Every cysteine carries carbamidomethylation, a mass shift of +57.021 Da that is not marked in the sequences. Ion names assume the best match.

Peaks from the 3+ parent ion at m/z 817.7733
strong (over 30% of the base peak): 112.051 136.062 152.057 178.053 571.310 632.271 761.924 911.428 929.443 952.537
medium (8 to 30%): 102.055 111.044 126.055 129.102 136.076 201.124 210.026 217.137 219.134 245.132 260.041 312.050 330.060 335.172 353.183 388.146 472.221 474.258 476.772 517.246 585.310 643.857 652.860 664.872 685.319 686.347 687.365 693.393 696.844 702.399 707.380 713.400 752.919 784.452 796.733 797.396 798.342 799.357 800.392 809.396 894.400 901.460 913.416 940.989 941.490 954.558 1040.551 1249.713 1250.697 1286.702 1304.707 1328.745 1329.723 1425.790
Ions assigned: 219.134 is y2, 474.258 is y5, 571.310 is y6, 1328.745 is y14, 664.872 is y14++, 1425.790 is y15, 713.400 is y15++, 761.924 is y16++, 707.380 is y22+++, 245.132 is b2, 517.246 is b5, 632.271 is b6, 929.443 is b9, 940.989 is b19++, 102.055 is y1-H2O, 201.124 is y2-H2O, 752.919 is y16-H2O++, 798.342 is b8-H2O, 911.428 is b9-H2O, 217.137 is a2, 353.183 is int(PPGT), 388.146 is int(SNAD), 941.490 is b19++ M+1
Candidate: MISNADPSIPPPPRAPAPAPPGTVT
Probability correct: 0.90
Matched intensity: 42% | Protein: Epidermal growth factor receptor kinase substrate 8 (EPS8, Q12929) | Taxon: Homo sapiens | Termini: one end was not made by the enzyme

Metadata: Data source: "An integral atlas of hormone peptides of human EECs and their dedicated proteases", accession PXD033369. Species of origin: Homo sapiens. Experimental condition: genotype: PCSK1 and PCSK2 double knockout. The protease used was trypsin. The mass spectrometer used for acquisition was Orbitrap Exploris 480.